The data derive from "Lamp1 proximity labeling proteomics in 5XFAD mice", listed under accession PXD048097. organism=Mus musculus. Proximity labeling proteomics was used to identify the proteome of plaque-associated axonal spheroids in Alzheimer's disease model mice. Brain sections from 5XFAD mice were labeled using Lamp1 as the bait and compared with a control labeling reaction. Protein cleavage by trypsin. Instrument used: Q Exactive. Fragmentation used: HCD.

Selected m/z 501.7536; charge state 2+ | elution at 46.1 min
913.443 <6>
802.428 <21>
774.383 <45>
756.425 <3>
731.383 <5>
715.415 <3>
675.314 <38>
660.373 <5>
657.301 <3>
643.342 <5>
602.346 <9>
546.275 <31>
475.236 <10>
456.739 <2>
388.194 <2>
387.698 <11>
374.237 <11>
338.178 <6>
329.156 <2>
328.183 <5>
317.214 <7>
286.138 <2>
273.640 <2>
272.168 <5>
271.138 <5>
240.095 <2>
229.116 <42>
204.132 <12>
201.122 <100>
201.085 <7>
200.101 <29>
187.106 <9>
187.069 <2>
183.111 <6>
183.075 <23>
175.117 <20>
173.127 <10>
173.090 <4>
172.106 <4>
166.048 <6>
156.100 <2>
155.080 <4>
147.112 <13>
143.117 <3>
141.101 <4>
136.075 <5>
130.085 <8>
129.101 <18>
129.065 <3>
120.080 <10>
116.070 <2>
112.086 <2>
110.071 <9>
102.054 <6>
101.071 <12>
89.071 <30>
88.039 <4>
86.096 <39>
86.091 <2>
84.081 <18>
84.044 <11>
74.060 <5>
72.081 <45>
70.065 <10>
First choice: DIVEAHYR
Certainty: 99%
Formula: C44H67N13O14 | Calculated monoisotopic mass: 1001.4930 Da | Matched intensity: 60% | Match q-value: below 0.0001 | Precursor neutral mass: 1001.493 Da
Peaks accounted for: [(72.081, "imm(V)"), (84.044, "imm(E-H2O)"), (86.096, "imm(L/I)"), (88.039, "a(1)"), (102.054, "imm(E)"), (110.071, "imm(H)"), (112.086, "imm(R-NH3)"), (136.075, "imm(Y)"), (173.090, "internal-EA-CO"), (175.117, "y(1)"), (183.075, "internal-EA-H2O"), (201.085, "internal-EA"), (201.122, "a(2)"), (229.116, "b(2)"), (273.640, "y(4) 2+"), (328.183, "b(3)"), (329.156, "y(5)-H2O 2+"), (338.178, "y(2)"), (387.698, "y(6) 2+"), (475.236, "y(3)"), (546.275, "y(4)"), (657.301, "y(5)-H2O"), (675.314, "y(5)"), (774.383, "y(6)")]
Likely also present: AQAEVEGLGK (2+, m/z 501.27): y(1) 147.112, b(2) 200.101, y(2) 204.132, b(3) 271.138, y(3) 317.214, y(4) 374.237, y(6) 602.346, y(7) 731.383, y(8) 802.428